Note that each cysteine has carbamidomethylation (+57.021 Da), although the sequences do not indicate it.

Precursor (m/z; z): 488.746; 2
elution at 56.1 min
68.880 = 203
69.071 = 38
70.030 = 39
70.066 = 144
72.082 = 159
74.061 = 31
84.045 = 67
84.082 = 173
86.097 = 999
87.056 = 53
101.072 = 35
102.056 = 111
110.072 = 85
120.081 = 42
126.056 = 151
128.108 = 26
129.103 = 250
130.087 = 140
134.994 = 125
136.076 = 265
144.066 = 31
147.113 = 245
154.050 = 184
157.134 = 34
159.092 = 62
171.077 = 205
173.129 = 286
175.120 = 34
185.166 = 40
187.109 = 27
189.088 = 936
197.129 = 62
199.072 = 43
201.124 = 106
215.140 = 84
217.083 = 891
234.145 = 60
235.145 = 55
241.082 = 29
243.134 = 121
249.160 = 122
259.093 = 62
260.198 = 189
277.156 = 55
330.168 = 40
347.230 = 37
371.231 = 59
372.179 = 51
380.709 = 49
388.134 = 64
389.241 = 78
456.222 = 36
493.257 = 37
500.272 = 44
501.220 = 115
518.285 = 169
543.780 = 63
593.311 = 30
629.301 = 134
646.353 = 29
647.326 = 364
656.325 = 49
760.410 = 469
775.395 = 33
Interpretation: SEIEEELK (50%); SELEEELK (50%)
I/L variants: identical fragment masses.
Ion assignments for the leading candidate: 86.097 imm(L/I), 189.088 a2, 217.083 b2, 760.410 y6, 647.326 y5, 129.103 y1-H2O, 147.113 y1, 260.198 y2, 84.082 imm(K-NH3), 518.285 y4, 130.087 y1-NH3, 243.134 internal-EI, 501.220 internal-EIEE, 102.056 imm(E), 215.140 internal-EI-CO, 389.241 y3, 84.045 imm(E-H2O), 388.134 internal-EEE, 259.093 internal-EE, 371.231 y3-H2O, 372.179 internal-EIE, 380.709 y6 2+, 500.272 y4-H2O, 199.072 b2-H2O, 330.168 b3, 241.082 internal-EE-H2O

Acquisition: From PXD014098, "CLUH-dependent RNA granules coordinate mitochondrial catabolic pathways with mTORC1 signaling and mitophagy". The biological source of the sample is Mus musculus. The proteins underwent trypsin digestion. Data were collected with HCD fragmentation on Q Exactive.